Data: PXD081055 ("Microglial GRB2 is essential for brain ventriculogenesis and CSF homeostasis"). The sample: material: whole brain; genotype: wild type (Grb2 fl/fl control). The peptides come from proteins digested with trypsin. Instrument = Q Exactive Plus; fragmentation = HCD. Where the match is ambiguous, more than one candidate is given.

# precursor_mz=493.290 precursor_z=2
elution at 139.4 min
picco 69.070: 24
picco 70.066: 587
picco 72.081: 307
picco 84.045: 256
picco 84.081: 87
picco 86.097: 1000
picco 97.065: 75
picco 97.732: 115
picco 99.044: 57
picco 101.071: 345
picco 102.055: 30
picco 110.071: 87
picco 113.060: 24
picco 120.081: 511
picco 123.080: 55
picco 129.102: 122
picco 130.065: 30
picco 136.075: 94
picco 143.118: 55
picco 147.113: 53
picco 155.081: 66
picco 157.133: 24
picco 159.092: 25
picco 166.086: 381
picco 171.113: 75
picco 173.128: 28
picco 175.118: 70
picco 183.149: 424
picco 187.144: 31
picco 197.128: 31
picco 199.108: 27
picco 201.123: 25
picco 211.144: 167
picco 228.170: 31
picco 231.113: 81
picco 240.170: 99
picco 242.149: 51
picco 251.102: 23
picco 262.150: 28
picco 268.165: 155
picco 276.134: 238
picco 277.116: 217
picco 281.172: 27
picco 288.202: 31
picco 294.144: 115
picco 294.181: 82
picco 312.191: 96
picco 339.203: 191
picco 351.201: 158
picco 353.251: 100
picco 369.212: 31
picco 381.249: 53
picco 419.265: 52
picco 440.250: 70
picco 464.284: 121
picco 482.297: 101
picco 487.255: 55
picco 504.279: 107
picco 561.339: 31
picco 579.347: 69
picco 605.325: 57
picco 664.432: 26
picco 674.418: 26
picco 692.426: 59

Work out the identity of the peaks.
166.086,y1 +F
294.144,y2 +Q
504.279,y4 +PL
605.325,y5 +T
171.113,b2 +IG
268.165,b3 +P
381.249,b4 +I
482.297,b5 +T
579.347,b6 +P
692.426,b7 +L
276.134,y2-H2O
277.116,y2-NH3
487.255,y4-NH3
464.284,b5-H2O
561.339,b6-H2O
674.418,b7-H2O
143.118,a2
240.170,a3
353.251,a4
155.081,internal-GP
183.149,internal-PI-CO
199.108,internal-TP
211.144,internal-PI
242.149,internal-LQ
294.181,internal-PIT-H2O
312.191,internal-PIT
339.203,internal-PLQ
369.212,internal-GPIT
440.250,internal-TPLQ
70.066,immonium P
84.045,immonium Q-NH3
86.097,immonium L/I
101.071,immonium Q
120.081,immonium F

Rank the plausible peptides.
IGPITPLQF
Confidence: 0.99

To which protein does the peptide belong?
Bleomycin hydrolase (Blmh, Q8R016), residues 245 to 253.

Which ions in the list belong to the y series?
y1, y2, y4 and y5.

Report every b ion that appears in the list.
b2, b3, b4, b5, b6 and b7.

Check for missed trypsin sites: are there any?
None.